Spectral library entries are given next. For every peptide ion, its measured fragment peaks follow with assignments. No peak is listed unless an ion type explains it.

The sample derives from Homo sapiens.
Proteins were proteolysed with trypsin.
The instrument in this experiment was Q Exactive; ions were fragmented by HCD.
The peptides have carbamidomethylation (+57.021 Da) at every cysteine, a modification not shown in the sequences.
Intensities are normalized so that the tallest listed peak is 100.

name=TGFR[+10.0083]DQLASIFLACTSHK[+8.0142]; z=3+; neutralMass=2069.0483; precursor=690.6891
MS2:
m/z: 110.071 Int.: 17 imm. H
m/z: 120.081 Int.: 100 imm. F
m/z: 137.116 Int.: 7 y1-H2O
m/z: 155.127 Int.: 8 y1
m/z: 159.076 Int.: 6 b2
m/z: 173.128 Int.: 16 SI-CO internal
m/z: 185.127 Int.: 9 LA internal
m/z: 201.123 Int.: 11 SI internal
m/z: 225.098 Int.: 6 SH internal
m/z: 233.164 Int.: 14 IF-CO internal
m/z: 261.159 Int.: 9 IF internal
m/z: 274.175 Int.: 10 y2-H2O
m/z: 292.185 Int.: 14 y2
m/z: 379.218 Int.: 9 y3
m/z: 414.715 Int.: 5 b7 2+
m/z: 480.266 Int.: 10 y4
m/z: 484.744 Int.: 14 b9-H2O 2+
m/z: 493.748 Int.: 6 b9 2+
m/z: 640.296 Int.: 18 y5
m/z: 693.322 Int.: 4 y6-H2O
m/z: 711.331 Int.: 45 y6
m/z: 715.336 Int.: 12 b6
m/z: 800.426 Int.: 4 a7
m/z: 824.415 Int.: 28 y7
m/z: 828.425 Int.: 10 b7
m/z: 871.462 Int.: 5 a8
m/z: 899.456 Int.: 11 b8
m/z: 953.477 Int.: 4 y8-H2O
m/z: 958.493 Int.: 5 a9
m/z: 968.481 Int.: 25 b9-H2O
m/z: 971.484 Int.: 34 y8
m/z: 986.492 Int.: 29 b9
m/z: 1071.584 Int.: 13 a10
m/z: 1099.573 Int.: 18 b10
m/z: 1171.599 Int.: 6 y10
m/z: 1246.641 Int.: 7 b11
Estimated confidence: confident, 99%

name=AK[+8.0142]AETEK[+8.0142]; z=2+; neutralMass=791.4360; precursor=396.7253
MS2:
m/z: 102.055 Int.: 2 imm. E
m/z: 137.116 Int.: 100 y1-H2O
m/z: 155.127 Int.: 18 y1
m/z: 208.152 Int.: 3 b2
m/z: 266.159 Int.: 3 y2-H2O
m/z: 284.124 Int.: 2 AET-H2O internal
m/z: 284.169 Int.: 5 y2
m/z: 302.134 Int.: 2 AET internal
m/z: 352.196 Int.: 8 y6-H2O 2+
m/z: 361.205 Int.: 7 y6 2+
m/z: 385.216 Int.: 12 y3
m/z: 514.260 Int.: 2 y4
m/z: 567.287 Int.: 2 y5-H2O
m/z: 585.297 Int.: 25 y5
Estimated confidence: confident, 99%